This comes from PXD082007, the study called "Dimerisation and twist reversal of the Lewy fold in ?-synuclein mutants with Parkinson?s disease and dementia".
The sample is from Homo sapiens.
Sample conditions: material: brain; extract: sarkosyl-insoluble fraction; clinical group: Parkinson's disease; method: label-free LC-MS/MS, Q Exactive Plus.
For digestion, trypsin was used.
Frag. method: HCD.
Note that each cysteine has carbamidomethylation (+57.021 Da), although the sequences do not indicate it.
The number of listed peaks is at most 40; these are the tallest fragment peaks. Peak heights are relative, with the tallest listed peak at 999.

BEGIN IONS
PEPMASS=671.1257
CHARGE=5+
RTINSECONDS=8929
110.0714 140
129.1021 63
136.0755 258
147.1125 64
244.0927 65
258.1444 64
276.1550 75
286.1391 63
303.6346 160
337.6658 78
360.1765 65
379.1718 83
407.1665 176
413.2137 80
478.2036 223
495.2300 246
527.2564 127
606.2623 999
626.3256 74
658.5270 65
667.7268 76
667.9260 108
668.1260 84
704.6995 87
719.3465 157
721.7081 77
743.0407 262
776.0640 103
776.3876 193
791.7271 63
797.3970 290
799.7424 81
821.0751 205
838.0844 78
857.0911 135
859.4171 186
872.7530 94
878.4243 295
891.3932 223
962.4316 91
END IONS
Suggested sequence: [-17.0265]-QASHAQLGDAYDQEIRELRATLEM[+15.9949]VNHEK - firm
Modified residues: cyclisation to pyroglutamate on the N-terminus and oxidation on M24; Molecular formula: C141H223N43O50S; Calculated monoisotopic mass: 3350.5950 Da; Explained intensity: 76%; Neutral mass: 3350.592 Da; Stretches of unproven order: Q1-H4, Q13-M24
Marked peaks: y1 at 147.1125, y2 at 276.1550, y3 at 413.2137, y4 at 527.2564, y5 at 626.3256, y17 3+ at 704.6995, y18 3+ at 743.0407, y19 3+ at 797.3970, y20 3+ at 821.0751, y21 3+ at 859.4171, y22 3+ at 878.4243, b4 at 407.1665, b5 at 478.2036, b6 at 606.2623, b6 2+ at 303.6346, b7 at 719.3465, b7 2+ at 360.1765, b9 at 891.3932, b10 at 962.4316, y1-H2O at 129.1021, y2-H2O at 258.1444, a4 at 379.1718, DQ internal at 244.0927, LGD internal at 286.1391, Imm-H at 110.0714, Imm-Y at 136.0755